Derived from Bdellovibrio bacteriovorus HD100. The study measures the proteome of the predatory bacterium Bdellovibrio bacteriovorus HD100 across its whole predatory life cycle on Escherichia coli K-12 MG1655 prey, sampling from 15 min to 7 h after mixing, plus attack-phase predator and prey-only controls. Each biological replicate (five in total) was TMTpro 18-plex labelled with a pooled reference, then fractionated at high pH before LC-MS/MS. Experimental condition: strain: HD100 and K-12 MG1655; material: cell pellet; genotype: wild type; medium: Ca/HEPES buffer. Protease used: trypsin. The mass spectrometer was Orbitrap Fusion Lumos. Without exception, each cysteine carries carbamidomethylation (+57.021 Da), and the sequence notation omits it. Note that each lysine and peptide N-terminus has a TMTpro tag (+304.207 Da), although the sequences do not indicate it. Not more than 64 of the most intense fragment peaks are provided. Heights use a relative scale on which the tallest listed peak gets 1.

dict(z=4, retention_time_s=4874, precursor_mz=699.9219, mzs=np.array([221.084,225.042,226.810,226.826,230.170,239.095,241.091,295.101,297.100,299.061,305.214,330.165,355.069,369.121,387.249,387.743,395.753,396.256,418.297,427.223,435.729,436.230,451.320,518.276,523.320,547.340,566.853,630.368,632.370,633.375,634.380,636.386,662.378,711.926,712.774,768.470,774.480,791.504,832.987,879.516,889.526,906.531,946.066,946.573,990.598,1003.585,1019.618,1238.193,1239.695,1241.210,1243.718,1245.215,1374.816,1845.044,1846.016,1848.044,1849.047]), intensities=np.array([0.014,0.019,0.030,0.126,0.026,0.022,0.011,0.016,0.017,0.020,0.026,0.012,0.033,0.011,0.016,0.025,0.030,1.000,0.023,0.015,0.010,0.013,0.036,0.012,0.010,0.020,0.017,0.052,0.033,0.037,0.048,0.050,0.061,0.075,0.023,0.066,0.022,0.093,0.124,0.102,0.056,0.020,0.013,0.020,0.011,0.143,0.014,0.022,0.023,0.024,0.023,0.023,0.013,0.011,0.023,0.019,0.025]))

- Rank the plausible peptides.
  * LEDKQTVLEIIDPSKR [confident, 99%]

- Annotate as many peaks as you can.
  305.21 [intact tag], 387.25 [y4-18^2], 387.74 [y4-17^2], 396.26 [y4^2], 418.30 [b1], 547.34 [b2], 566.85 [y7^2], 711.93 [b7^2], 768.47 [b8^2], 774.48 [y4-17], 791.50 [y4], 832.99 [b9^2], 889.53 [b10^2], 906.53 [y5], 946.07 [b11^2], 946.57 [b11^2 13C], 1003.59 [b12^2], 1019.62 [y6], 1374.82 [y9]

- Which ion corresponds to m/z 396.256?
  The peak at m/z 396.256 is y4^2: the last 4 residues (PSKR), charge 2+.

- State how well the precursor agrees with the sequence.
  The calculated m/z comes out at 699.9217, for an error of +0.2 ppm.